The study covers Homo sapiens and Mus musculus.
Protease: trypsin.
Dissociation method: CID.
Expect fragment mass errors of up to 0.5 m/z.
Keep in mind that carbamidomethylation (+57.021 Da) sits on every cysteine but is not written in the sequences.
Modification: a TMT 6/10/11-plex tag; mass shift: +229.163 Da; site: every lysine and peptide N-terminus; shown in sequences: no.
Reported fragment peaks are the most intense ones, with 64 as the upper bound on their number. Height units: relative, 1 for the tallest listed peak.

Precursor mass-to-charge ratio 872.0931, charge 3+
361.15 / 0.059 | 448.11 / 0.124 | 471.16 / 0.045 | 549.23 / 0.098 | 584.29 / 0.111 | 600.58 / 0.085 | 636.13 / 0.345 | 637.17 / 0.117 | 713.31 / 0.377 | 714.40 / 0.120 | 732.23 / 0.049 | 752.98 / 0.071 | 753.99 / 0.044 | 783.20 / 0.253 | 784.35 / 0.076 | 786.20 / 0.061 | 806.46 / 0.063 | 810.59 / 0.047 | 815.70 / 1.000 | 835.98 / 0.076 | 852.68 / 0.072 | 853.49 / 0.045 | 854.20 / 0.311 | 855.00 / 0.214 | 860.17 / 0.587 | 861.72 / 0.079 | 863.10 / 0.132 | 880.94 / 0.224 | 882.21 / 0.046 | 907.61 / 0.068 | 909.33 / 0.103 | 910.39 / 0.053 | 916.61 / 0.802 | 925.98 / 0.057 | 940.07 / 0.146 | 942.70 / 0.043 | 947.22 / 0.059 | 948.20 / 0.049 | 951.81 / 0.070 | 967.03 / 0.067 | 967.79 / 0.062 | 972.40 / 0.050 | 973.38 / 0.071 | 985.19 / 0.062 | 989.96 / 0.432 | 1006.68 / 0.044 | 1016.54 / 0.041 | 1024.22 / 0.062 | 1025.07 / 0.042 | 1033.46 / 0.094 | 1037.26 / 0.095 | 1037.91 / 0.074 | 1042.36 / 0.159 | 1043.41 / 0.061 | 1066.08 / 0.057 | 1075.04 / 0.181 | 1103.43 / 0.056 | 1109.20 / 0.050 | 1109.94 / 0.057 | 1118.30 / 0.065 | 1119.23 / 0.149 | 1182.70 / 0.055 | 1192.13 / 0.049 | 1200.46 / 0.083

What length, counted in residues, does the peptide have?
Residue count: 21.

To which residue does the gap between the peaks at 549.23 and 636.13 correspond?
A residue mass of 87.03, that of serine (S), matches the observed gap of 86.90.

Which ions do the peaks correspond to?
y3 (361.15) | y4 (448.11) | b2 (471.16) | y5 (549.23) | b3 (584.29) | y6 (636.13) | y6+i (637.17) | b4 (713.31) | b4+i (714.40) | y7 (783.20) | y7+i (784.35) | b12²⁺ (815.70) | y8 (854.20) | y8+i (855.00) | b13²⁺ (880.94) | b6 (909.33) | b6+i (910.39) | b14²⁺ (916.61) | b15²⁺ (989.96) | b16²⁺ (1033.46) | y10 (1042.36) | y10+i (1043.41) | b17-H2O²⁺ (1075.04) | b8 (1200.46)

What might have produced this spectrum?
* QLIEPVQYDEQGMAFSTSEGR | almost certain

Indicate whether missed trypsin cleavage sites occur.
There are none.

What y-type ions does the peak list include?
y3, y4, y5, y6, y7, y8 and y10.

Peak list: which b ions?
b2, b3, b4, b6, b8, b12, b13, b14, b15 and b16.